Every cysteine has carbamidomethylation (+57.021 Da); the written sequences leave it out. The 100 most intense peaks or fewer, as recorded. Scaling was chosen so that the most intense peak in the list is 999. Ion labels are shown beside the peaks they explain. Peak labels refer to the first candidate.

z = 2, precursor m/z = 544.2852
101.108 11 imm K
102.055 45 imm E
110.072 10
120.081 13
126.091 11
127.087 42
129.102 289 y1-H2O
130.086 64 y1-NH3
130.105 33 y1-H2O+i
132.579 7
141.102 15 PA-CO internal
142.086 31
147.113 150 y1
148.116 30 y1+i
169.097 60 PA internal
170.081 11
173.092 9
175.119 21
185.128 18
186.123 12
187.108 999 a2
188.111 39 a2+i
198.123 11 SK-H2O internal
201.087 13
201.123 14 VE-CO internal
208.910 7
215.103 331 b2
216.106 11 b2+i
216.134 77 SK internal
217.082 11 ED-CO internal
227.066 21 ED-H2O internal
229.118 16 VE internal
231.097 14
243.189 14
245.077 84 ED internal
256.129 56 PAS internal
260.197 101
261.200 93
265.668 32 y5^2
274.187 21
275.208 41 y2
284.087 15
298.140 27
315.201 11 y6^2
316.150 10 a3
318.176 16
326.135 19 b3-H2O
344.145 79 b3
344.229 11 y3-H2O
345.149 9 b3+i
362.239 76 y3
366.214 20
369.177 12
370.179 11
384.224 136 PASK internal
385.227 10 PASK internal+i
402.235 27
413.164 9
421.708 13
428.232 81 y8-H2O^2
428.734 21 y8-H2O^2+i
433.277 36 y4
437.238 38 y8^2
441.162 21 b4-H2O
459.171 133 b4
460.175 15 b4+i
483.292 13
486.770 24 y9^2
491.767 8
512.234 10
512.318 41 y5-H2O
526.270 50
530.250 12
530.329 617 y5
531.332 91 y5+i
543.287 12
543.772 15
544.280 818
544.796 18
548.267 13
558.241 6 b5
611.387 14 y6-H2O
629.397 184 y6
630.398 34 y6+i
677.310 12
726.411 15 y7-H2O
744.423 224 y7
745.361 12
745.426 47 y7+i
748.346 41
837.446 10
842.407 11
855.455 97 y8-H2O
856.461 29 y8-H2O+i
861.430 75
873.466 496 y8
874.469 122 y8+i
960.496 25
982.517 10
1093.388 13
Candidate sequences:
* DVEDVPASKK | very high, 99%
Mods: none; Precursor mass error: +0.1 ppm; Explained intensity: 74%; Backbone bonds with an ion: 9 of 9; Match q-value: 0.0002; Source protein: Triadin (TRDN, Q13061); Location: 660-669; Precursor neutral mass: 1086.556 Da

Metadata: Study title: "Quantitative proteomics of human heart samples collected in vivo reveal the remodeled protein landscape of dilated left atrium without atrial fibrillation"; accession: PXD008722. The analysed material came from Homo sapiens. Conditions of this sample: material: right atrium biopsy; clinical group: mitral valve regurgitation; fraction: 5. The digest was prepared with trypsin. Peptides were fragmented with HCD and the spectra were recorded on Q Exactive.